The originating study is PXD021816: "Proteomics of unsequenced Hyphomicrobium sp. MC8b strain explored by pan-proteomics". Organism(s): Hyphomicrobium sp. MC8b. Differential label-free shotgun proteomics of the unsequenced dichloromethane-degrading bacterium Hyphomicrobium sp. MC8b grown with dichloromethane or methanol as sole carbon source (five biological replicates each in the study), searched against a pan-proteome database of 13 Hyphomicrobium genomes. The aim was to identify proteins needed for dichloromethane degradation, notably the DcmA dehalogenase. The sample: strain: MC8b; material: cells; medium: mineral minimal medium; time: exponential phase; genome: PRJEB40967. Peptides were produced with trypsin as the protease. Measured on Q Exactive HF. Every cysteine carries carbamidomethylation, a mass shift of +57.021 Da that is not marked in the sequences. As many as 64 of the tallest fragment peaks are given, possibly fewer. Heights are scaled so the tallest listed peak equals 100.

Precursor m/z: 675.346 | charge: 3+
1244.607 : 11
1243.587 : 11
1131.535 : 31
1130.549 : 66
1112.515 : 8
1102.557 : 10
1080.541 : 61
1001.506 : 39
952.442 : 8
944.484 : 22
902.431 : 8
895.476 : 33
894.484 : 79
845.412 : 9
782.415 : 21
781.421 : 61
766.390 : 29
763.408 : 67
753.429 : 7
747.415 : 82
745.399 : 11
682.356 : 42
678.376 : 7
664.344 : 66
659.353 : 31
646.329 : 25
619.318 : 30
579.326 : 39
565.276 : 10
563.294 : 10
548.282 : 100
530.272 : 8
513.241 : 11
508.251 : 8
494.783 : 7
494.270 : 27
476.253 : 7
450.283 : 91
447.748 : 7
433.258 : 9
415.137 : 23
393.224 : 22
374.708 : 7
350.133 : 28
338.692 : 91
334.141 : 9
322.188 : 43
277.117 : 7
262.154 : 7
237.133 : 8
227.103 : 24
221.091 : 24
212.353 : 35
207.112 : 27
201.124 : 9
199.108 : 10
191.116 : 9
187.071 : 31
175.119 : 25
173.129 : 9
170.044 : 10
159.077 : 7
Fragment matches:
450.283  y(3)
579.326  y(4)
338.692  y(5)^2
747.415  y(6)
894.484  y(7)
447.748  y(7)^2
1080.541  y(9)
393.224  b(4)
494.270  b(5)
682.356  b(7)
781.421  b(8)
944.484  b(9)
1001.506  b(10)
1130.549  b(11)
433.258  y(3)-NH3
659.353  y(5)-NH3
563.294  b(6)-H2O
664.344  b(7)-H2O
763.408  b(8)-H2O
753.429  a(8)
1102.557  a(11)
159.077  int. GE-CO
173.129  int. TV-CO
187.071  int. GE
199.108  int. PE-CO
201.124  int. TV
221.091  int. YG
227.103  int. PE
237.133  int. VH
277.117  int. EF
334.141  int. GEF
350.133  int. YGE
530.272  int. PEFR
Proposed sequence: VGVHTSTVYGEFAPEFRK, 0.99
Modifications: none
Calculated monoisotopic mass: 2023.0163 Da
Bonds covered: 11 of 17
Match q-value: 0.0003
Protein match: Oxygen-dependent coproporphyrinogen-III oxidase (hemF, A0A1I7MYA0)